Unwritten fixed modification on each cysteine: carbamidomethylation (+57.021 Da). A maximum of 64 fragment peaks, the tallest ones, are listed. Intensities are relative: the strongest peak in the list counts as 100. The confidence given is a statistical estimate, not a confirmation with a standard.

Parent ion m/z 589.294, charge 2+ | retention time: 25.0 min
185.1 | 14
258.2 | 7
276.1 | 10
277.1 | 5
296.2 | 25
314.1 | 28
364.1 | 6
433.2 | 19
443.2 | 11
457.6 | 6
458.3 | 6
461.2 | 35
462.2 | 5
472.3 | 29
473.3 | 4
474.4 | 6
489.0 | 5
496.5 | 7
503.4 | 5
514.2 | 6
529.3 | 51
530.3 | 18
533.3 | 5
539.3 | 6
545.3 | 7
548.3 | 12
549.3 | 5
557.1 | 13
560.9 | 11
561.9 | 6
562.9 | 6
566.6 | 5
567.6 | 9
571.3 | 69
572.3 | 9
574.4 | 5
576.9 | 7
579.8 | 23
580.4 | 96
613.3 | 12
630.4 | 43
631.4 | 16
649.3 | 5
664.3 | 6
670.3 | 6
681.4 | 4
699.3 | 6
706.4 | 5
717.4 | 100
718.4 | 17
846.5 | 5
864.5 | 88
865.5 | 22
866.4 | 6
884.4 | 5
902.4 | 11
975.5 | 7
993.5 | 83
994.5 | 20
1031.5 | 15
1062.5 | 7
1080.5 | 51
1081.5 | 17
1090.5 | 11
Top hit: PSEFSTGPVEK [secure]
Modifications: none | Formula: C52H80N12O19 | Share of listed intensity explained: 76% | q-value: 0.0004 | Precursor neutral mass: 1176.573 Da | Termini: one end was not made by the enzyme
Annotation: b2 (185.1); y2-H2O (258.2); y2 (276.1); b3-H2O (296.2); b3 (314.1); a4 (433.2); b4-H2O (443.2); b4 (461.2); b4+i (462.2); y4 (472.3); y4+i (473.3); y5 (529.3); b5 (548.3); b5+i (549.3); p-H2O²⁺ (580.4); y6-NH3 (613.3); y6 (630.4); y6+i (631.4); b6 (649.3); y7-H2O (699.3); b7 (706.4); y7 (717.4); y7+i (718.4); y8-H2O (846.5); y8 (864.5); y8+i (865.5); b9-H2O (884.4); b9 (902.4); y9-H2O (975.5); y9 (993.5); y9+i (994.5); b10 (1031.5); y10-H2O (1062.5); y10 (1080.5); y10+i (1081.5)

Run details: Experimental condition: run type: standard; material: synthetic tryptic peptide pool. How were the spectra acquired? On Orbitrap Fusion ETD, using CID. Fragment m/z values are accurate only to about 0.5. Origin: chemical peptide synthesis.